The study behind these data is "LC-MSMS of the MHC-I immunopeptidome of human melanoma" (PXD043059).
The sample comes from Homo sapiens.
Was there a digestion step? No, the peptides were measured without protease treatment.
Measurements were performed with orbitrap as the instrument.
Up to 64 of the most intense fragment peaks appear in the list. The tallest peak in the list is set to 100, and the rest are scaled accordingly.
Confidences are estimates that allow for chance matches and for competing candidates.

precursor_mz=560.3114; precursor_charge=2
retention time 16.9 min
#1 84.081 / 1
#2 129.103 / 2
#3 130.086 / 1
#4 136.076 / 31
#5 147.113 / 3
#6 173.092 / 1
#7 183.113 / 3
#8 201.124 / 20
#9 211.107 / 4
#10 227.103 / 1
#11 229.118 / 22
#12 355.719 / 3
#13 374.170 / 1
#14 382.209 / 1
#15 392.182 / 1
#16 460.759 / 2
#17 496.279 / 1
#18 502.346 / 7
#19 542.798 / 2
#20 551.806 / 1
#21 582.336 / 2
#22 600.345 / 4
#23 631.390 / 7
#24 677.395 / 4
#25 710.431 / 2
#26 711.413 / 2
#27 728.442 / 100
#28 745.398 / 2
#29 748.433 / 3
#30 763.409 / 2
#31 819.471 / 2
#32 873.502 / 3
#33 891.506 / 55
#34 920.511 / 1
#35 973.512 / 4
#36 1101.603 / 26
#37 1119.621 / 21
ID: EVYPEARKK
Match confidence: secure
PTMs: none
Elemental formula: C50H82N14O15
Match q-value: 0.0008
Observed mass: 1118.608 Da
Fragment annotation:
- 147.113: y1
- 502.346: y4
- 631.390: y5
- 728.442: y6
- 891.506: y7
- 229.118: b2
- 392.182: b3
- 973.512: b8
- 129.103: y1-H2O
- 130.086: y1-NH3
- 710.431: y6-H2O
- 711.413: y6-NH3
- 355.719: y6-H2O²⁺
- 873.502: y7-H2O
- 211.107: b2-H2O
- 374.170: b3-H2O
- 201.124: a2
- 1119.621: prec
- 227.103: internal PE
- 582.336: internal PEARK
- 84.081: imm(K-NH3)
- 136.076: imm(Y)